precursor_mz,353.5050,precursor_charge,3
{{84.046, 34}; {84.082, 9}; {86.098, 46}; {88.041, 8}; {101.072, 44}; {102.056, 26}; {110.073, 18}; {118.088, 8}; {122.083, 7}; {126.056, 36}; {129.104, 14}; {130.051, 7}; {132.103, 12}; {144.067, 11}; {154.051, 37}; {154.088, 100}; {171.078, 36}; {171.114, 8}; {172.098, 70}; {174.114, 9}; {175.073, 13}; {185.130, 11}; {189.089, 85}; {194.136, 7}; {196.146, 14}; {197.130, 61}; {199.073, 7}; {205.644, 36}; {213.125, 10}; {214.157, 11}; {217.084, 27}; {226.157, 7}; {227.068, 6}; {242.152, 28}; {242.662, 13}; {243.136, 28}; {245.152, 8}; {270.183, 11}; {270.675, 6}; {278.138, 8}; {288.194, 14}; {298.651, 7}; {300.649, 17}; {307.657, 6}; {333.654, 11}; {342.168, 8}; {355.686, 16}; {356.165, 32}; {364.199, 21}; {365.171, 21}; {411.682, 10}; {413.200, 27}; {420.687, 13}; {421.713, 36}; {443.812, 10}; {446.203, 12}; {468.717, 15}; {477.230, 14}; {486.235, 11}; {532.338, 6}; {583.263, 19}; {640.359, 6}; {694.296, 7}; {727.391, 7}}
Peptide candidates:
#1 SEDSSRHQL 99%
Monoisotopic mass: 1057.4789 Da
Matched intensity: 40%
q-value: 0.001
Protein match: Protein Mis18-alpha (MIS18A, Q9NYP9)
Protein positions: 36-44
Organism: Homo sapiens
Stretches of unproven order: S5-Q8
Assigned peaks: y1 at 132.103, y5 at 640.359, y6 at 727.391, y6++ at 364.199, y7++ at 421.713, y8++ at 486.235, b2 at 217.084, y2-H2O at 242.152, y2-NH3 at 243.136, y6-NH3++ at 355.686, y7-NH3++ at 413.200, y8-H2O++ at 477.230, b2-H2O at 199.073, a2 at 189.089, int. DSSR at 446.203, imm E-H2O at 84.046, imm L/I at 86.098, imm D at 88.041, imm Q at 101.072, imm E at 102.056, imm H at 110.073

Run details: Origin (species): Homo sapiens. Conditions of this sample: strain: HAP1; material: cultured cells; extract: HLA class I immunopeptides (W6/32 immunoprecipitation). The spectra come from peptides that were not subjected to protease digestion. Recorded with HCD fragmentation (instrument: Q Exactive HF).